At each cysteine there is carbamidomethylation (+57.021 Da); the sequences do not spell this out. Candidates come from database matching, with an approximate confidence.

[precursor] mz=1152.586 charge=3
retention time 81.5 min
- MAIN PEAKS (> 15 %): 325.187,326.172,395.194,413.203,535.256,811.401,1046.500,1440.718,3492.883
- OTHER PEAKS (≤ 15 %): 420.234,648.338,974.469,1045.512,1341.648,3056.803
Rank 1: LSVPTYGLQCTQAAPLDSIPNLAAYYIDCIK
Confidence: 60%
Neutral mass: 3454.736 Da
Fragment assignments:
- 325.187: internal IPN
- 326.172: internal PLD
- 413.203: internal PLDS
- 420.234: y_3
- 535.256: y_4
- 648.338: y_5
- 811.401: y_6
- 974.469: y_7
- 1045.512: y_8
- 1440.718: y_12

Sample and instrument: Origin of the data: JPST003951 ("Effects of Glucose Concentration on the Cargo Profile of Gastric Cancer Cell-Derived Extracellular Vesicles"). Source species: Mus musculus. Recorded for this sample: strain: GAN-KP gastric cancer cells; material: extracellular vesicles from conditioned medium. Protease: trypsin. Instrument used: Q Exactive.